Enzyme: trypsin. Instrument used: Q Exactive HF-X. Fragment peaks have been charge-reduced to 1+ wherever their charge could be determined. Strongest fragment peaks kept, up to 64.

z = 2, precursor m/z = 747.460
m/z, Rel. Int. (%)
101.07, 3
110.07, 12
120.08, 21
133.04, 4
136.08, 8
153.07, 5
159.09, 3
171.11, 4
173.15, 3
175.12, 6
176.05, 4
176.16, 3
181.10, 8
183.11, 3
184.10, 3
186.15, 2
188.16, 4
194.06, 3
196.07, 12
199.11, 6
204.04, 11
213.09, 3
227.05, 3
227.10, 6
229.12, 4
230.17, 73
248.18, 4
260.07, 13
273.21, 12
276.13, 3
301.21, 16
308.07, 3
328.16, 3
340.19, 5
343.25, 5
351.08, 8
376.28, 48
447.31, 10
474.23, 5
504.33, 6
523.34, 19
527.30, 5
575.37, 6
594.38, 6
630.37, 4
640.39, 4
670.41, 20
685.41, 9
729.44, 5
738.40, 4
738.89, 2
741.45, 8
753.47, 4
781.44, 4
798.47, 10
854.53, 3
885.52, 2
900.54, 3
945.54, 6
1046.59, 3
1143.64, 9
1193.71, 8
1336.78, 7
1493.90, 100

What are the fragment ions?
376.28 y1; 447.31 y2; 594.38 y3; 741.45 y4; 854.53 y5; 1193.71 y8; 301.21 b1; 527.30 b3; 640.39 b4; 753.47 b5; 900.54 b6; 273.21 a1; 340.19 PEL internal; 120.08 imm F; 230.17 cleaved tag

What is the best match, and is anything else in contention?
(tmt)-APELLFFAK(tmt), confident